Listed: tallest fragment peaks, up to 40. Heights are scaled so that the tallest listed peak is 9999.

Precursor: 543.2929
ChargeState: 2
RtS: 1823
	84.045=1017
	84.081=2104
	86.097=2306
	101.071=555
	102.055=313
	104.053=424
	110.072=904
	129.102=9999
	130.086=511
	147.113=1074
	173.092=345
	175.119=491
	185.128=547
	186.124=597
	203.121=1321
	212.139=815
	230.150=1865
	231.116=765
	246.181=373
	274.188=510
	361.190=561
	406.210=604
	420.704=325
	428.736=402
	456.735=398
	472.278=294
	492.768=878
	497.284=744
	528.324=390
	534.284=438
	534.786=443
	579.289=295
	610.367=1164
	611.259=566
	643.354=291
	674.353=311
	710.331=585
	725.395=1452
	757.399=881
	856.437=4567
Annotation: 147.113 y1 +K, 246.181 y2 +V, 497.284 y5 +GGH, 610.367 y6 +L, 725.395 y7 +D, 856.437 y8 +M, 492.768 y9++ +K, 230.150 b2 +TK, 361.190 b3 +M, 420.704 b8++, 129.102 y1-H2O, 130.086 y1-NH3, 212.139 b2-H2O, 534.284 prec-H2O++, 84.081 imm(K-NH3), 86.097 imm(L/I), 104.053 imm(M), 110.072 imm(H), 534.786 prec-H2O++ isotope
Suggested sequence: TKMDLGGHVK
ID confidence: 99%
Lower-ranked matches: none close
Mods: none; Chemical formula: C46H80N14O14S; Theoretical neutral mass: 1084.5699 Da; Precursor mass error: +1.2 ppm; Share of listed intensity explained: 73%; Bond coverage: 7 of 9; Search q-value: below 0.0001; Protein: ERBB receptor feedback inhibitor 1 (ERRFI1, Q9UJM3); Organism: Homo sapiens; Order taken from the database: G6-H8

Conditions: Organisms in this study: Homo sapiens and Mus musculus. Digestion protease: trypsin. The mass spectrometer used for acquisition was Q Exactive.